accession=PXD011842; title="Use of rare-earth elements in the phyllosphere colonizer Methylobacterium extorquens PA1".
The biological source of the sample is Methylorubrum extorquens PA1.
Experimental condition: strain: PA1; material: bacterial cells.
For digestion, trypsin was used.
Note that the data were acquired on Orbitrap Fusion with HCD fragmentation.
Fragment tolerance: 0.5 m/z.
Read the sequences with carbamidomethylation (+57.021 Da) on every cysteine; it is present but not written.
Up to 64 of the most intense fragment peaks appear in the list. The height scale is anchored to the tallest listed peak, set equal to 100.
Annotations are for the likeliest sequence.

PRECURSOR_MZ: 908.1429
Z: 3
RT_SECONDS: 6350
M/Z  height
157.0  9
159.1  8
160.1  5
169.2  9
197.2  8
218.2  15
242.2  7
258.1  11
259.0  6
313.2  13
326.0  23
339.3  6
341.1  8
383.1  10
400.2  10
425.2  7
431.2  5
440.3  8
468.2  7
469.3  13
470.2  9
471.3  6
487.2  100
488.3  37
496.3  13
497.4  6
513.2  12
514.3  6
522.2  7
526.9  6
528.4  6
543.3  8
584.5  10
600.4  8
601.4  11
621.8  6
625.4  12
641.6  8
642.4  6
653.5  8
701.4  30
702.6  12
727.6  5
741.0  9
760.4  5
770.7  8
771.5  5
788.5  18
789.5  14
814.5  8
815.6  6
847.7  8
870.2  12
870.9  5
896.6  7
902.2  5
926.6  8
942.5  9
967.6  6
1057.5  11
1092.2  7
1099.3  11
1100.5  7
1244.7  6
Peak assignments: 218.2 (y2 +AK) | 487.2 (y5 +PGD) | 600.4 (y6 +L) | 701.4 (y7 +T) | 814.5 (y8 +I) | 942.5 (y9 +Q) | 1057.5 (y10 +D) | 870.2 (y16++) | 313.2 (b3 +AIQ) | 513.2 (b5 +EA) | 788.5 (b8 +AGF) | 469.3 (y5-H2O) | 425.2 (b4-NH3) | 496.3 (b5-NH3) | 771.5 (b8-NH3) | 760.4 (a8) | 157.0 (a2 or b3++) | 902.2 (precursor-H2O+++) | 159.1 (immonium W) | 488.3 (y5 isotope) | 497.4 (b5-NH3 isotope)
ID: AIQEAAGFPVPVEVAWDQITLPGDAK
Confidence: secure
PTMs: none
Formula: C125H192N30O38
Mass error: +2.0 ppm
Explained intensity: 50%
Bonds covered: 11 of 25
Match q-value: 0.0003
From protein: Uncharacterized protein (TK0001_4725, A0A2N9AVP1)
Residues: 48-73
Residues the ladder does not order: A1-Q3, E4-A5, A6-F8, P9-V10, P11-W16, P22-D24, A25-K26